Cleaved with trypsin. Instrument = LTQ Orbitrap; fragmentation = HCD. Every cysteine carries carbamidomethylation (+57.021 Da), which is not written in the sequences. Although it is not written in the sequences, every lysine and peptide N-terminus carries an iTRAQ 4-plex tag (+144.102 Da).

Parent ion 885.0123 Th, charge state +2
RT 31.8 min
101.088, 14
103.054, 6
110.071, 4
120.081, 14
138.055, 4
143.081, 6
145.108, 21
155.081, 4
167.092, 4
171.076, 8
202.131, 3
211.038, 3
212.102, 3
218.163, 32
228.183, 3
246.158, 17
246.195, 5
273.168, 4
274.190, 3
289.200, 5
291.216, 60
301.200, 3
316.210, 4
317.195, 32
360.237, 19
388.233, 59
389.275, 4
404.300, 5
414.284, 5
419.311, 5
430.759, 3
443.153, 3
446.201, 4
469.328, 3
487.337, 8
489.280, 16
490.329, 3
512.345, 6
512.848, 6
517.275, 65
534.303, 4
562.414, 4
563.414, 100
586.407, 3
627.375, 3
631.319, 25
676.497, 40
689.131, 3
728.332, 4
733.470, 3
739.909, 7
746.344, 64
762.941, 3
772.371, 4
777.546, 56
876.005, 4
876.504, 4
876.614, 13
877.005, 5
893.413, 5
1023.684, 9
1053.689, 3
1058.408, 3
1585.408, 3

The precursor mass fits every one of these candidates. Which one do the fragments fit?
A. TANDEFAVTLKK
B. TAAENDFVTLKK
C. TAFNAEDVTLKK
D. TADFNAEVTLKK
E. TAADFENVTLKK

Which one? B, TAAENDFVTLKK. In terms of matched b and y ions, the counts are 9 for A, 15 for B, 9 for C, 9 for D and 10 for E.

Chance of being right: 99%
Interpreted peaks: 563.414 -> y2, 517.275 -> b4, 746.344 -> b6, 291.216 -> y1, 388.233 -> b3, 777.546 -> y4, 676.497 -> y3, 317.195 -> b2, 218.163 -> a1, 631.319 -> b5, 145.108 -> intact tag, 360.237 -> a3, 246.158 -> b1, 489.280 -> a4, 120.081 -> imm. F, 876.614 -> y5, 1023.684 -> y6, 487.337 -> TLK internal, 739.909 -> b11^2, 512.848 -> y6^2 iso1, 512.345 -> y6^2, 143.081 -> AA internal, 877.005 -> parent-NH3^2 iso1, 289.200 -> a2, 893.413 -> b7, 728.332 -> b6-H2O, 876.504 -> parent-NH3^2, 876.005 -> parent-H2O^2, 469.328 -> TLK-H2O internal, 586.407 -> VTLK internal, 274.190 -> y1-NH3